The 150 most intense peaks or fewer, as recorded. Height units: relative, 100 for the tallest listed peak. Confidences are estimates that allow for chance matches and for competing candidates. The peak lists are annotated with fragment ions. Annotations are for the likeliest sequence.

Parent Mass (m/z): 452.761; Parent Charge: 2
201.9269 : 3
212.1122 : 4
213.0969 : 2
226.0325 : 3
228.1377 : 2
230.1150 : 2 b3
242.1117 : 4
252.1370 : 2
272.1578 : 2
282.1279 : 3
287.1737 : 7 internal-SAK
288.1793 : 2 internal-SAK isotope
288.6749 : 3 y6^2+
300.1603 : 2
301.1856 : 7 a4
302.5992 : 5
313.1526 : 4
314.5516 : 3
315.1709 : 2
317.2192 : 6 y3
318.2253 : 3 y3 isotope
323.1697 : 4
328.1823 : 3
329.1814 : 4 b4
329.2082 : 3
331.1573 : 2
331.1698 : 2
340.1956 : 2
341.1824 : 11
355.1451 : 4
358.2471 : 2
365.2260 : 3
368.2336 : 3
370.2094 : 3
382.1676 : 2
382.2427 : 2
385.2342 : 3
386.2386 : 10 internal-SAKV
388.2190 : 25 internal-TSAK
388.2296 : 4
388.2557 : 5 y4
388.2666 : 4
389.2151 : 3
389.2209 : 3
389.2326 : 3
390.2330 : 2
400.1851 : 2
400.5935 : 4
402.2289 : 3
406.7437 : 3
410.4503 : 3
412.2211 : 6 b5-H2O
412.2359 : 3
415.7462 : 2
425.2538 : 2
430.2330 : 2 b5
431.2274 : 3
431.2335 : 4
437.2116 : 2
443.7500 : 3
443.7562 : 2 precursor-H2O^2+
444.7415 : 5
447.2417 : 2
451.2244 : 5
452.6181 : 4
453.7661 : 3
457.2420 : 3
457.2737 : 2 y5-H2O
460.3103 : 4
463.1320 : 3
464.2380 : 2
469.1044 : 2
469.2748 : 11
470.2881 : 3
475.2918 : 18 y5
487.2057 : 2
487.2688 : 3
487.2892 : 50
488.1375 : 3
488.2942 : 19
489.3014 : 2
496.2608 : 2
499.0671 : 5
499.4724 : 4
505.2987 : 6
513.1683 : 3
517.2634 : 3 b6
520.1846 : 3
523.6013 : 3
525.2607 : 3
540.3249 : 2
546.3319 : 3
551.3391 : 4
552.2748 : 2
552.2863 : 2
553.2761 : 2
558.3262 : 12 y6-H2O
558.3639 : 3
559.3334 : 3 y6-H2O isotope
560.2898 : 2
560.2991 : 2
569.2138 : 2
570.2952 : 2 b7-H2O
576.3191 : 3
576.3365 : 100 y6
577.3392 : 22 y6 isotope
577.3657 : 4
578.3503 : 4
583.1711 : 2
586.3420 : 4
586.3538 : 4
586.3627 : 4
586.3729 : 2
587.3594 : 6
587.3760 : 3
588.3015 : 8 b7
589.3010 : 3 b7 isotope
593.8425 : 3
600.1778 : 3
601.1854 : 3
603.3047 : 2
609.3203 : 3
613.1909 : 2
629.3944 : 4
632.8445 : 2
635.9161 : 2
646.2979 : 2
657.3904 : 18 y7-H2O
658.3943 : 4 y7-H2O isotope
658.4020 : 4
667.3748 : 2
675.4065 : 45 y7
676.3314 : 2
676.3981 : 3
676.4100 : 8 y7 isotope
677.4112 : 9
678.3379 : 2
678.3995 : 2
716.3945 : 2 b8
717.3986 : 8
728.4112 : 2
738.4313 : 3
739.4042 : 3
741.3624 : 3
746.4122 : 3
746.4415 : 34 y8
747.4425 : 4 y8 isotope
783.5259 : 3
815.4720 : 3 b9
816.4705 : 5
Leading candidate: GTAVTSAKVA (99%)
Calculated monoisotopic mass: 903.5025 Da
Bond coverage: 8 of 9
From protein: Serine hydrolase BPHL (Bphl, Q8R164)
Residues: 36-45
Residues whose order the peaks leave open: G1-T2

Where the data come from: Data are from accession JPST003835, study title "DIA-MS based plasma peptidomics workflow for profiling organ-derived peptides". Sample source (organism): Mus musculus. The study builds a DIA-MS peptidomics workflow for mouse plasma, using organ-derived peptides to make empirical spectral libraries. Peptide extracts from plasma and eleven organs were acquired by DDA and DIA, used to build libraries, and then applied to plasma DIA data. The spectra come from peptides that were not subjected to protease digestion. MS instrument: timsTOF HT.